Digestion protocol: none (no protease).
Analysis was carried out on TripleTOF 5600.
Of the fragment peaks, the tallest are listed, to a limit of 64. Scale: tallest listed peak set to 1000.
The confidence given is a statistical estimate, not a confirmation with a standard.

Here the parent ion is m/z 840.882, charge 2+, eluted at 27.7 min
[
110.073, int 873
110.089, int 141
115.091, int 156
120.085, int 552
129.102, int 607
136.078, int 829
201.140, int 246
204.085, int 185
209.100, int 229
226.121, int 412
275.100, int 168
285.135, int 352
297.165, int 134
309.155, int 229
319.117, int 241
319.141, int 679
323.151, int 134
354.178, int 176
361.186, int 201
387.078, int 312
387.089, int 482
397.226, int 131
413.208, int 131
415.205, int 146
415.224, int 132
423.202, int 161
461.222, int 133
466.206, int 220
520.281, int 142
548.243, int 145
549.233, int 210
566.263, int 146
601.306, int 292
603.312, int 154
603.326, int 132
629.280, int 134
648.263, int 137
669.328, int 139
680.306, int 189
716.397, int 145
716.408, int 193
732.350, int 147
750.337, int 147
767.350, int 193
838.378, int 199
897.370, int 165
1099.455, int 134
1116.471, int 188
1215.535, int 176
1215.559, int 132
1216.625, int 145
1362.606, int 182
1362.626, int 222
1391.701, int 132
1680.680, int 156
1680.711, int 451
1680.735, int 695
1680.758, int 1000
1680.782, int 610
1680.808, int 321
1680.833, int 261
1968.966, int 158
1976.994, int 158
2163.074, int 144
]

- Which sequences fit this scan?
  {"(-17.03)-QPDKNNYAAMVFHY": "99%"}

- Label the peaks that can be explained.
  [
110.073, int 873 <imm H>
110.089, int 141 <none>
115.091, int 156 <none>
120.085, int 552 <none>
129.102, int 607 <none>
136.078, int 829 <imm Y>
201.140, int 246 <none>
204.085, int 185 <none>
209.100, int 229 <none>
226.121, int 412 <none>
275.100, int 168 <none>
285.135, int 352 <none>
297.165, int 134 <none>
309.155, int 229 <none>
319.117, int 241 <none>
319.141, int 679 <y2>
323.151, int 134 <none>
354.178, int 176 <none>
361.186, int 201 <none>
387.078, int 312 <none>
387.089, int 482 <none>
397.226, int 131 <none>
413.208, int 131 <none>
415.205, int 146 <none>
415.224, int 132 <none>
423.202, int 161 <none>
461.222, int 133 <none>
466.206, int 220 <y3>
520.281, int 142 <none>
548.243, int 145 <b5-H2O>
549.233, int 210 <b5-NH3>
566.263, int 146 <b5>
601.306, int 292 <none>
603.312, int 154 <none>
603.326, int 132 <none>
629.280, int 134 <none>
648.263, int 137 <none>
669.328, int 139 <none>
680.306, int 189 <b6>
716.397, int 145 <none>
716.408, int 193 <none>
732.350, int 147 <none>
750.337, int 147 <b13 2+>
767.350, int 193 <y6>
838.378, int 199 <y7>
897.370, int 165 <b8-NH3>
1099.455, int 134 <b10-NH3>
1116.471, int 188 <b10>
1215.535, int 176 <b11>
1215.559, int 132 <none>
1216.625, int 145 <none>
1362.606, int 182 <b12>
1362.626, int 222 <none>
1391.701, int 132 <none>
1680.680, int 156 <none>
1680.711, int 451 <none>
1680.735, int 695 <p>
1680.758, int 1000 <none>
1680.782, int 610 <none>
1680.808, int 321 <none>
1680.833, int 261 <none>
1968.966, int 158 <none>
1976.994, int 158 <none>
2163.074, int 144 <none>
]

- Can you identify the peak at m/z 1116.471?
  You are looking at b10 at m/z 1116.471, which corresponds to the first 10 residues (QPDKNNYAAM), charge 1+.

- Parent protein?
  Voltage-gated hydrogen channel 1 (HVCN1, Q96D96), residues 128 to 141.

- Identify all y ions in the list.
  y2, y3, y6 and y7.

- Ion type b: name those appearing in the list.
  b5, b6, b10, b11, b12 and b13.